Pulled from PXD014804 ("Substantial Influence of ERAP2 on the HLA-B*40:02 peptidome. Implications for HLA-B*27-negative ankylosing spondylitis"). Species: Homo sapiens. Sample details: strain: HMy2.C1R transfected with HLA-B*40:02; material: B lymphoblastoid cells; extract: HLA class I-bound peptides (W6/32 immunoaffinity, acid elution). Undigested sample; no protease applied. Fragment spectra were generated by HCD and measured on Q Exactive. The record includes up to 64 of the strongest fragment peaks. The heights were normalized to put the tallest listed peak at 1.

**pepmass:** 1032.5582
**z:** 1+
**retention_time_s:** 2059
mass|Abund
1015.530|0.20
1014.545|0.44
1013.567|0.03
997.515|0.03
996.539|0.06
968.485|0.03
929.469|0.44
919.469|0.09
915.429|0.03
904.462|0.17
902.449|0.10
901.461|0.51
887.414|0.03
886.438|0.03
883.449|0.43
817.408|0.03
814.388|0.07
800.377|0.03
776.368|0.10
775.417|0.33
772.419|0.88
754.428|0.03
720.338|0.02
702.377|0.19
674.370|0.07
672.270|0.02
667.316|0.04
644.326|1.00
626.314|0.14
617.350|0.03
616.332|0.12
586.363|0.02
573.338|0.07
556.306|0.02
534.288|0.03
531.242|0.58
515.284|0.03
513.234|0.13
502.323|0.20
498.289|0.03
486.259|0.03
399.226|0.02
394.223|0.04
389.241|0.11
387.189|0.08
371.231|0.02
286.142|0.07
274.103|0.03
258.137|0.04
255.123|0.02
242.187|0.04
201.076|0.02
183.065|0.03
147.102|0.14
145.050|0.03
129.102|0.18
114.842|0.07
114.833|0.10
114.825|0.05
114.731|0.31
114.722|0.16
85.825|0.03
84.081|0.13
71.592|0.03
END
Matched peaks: 644.326 [b6] | 772.419 [b7] | 531.242 [b5] | 901.461 [b8] | 1014.545 [p-H2O] | 883.449 [b8-H2O] | 775.417 [y7] | 1015.530 [p-NH3] | 502.323 [y4] | 904.462 [y8] | 626.314 [b6-H2O] | 84.081 [Imm-K-NH3] | 513.234 [b5-H2O] | 616.332 [a6] | 389.241 [y3] | 387.189 [int(TGDI)] | 286.142 [int(GDI)] | 674.370 [y6] | 242.187 [int(IK)] | 274.103 [int(TGD)] | 617.350 [y5] | 486.259 [int(DIKE)] | 371.231 [y3-H2O]
Best candidate: KETGDIKEL
Confidence in the match: near certain, 99%
Other possibilities: -
Mods: none; Molecular formula: C44H77N11O17; Theoretical neutral mass: 1031.5499 Da; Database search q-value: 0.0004; Source protein: Squalene monooxygenase (SQLE, Q14534); Residues: 268-276; Taxon: Homo sapiens; Order not shown by the fragments: none